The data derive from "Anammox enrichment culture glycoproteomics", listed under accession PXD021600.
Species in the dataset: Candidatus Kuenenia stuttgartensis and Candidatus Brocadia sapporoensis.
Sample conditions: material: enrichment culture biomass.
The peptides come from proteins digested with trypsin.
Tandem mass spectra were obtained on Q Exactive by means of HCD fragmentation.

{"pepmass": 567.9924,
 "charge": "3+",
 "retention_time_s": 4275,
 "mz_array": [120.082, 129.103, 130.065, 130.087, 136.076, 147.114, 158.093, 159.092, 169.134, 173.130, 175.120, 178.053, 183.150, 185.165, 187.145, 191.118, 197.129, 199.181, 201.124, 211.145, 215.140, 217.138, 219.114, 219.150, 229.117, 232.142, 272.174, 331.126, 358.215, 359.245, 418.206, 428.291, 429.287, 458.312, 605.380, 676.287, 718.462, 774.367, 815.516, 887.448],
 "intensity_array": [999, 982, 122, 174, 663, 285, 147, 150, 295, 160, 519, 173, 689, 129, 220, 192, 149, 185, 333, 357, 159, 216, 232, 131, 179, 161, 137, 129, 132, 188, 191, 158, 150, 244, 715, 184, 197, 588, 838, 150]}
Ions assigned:
y1 175.120
y3 359.245
y4 458.312
y5 605.380
y6 718.462
y7 815.516
b7 774.367
b8 887.448
y1-NH3 158.093
b2-NH3 211.145
internal DI-CO 201.124
internal DI 229.117
internal SQD 331.126
internal PIF 358.215
imm F 120.082
Peptide call: KVSESQDIPIFVIAR
How sure: firm
Monoisotopic mass: 1700.9461 Da | Precursor error: +5.4 ppm | Backbone bonds with an ion: 7 of 14 | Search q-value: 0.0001 | From protein: Undecaprenyl phosphate-alpha-4-amino-4-deoxy-L-arabinose arabinosyl transferase (arnT, Q1Q2L4) | Residues: 509-523 | Organism: Kuenenia stuttgartiensis | Neutral mass: 1700.955 Da